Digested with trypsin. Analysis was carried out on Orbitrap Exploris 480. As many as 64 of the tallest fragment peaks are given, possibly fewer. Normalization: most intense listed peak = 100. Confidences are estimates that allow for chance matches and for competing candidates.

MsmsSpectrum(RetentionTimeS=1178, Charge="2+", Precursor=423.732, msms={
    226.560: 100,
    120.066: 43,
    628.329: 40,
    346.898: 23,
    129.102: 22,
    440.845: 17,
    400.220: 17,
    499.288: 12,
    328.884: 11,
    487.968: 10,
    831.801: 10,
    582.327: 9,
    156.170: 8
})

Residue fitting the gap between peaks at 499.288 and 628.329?
Delta = 129.041; match: glutamate (E) (residue mass 129.043).

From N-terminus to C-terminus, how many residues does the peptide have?
8 residues.

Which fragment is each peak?
120.066 [y1], 129.102 [a2], 400.220 [b4], 499.288 [b5], 628.329 [b6]

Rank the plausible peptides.
#1 VGDKVEVT (99%)

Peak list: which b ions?
b4, b5 and b6.

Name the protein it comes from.
Nucleotide-binding protein (NA23_10025, A0AAI8CLE2), residues 166 to 173.

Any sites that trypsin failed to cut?
No cut occurred after K4, so the count is 1.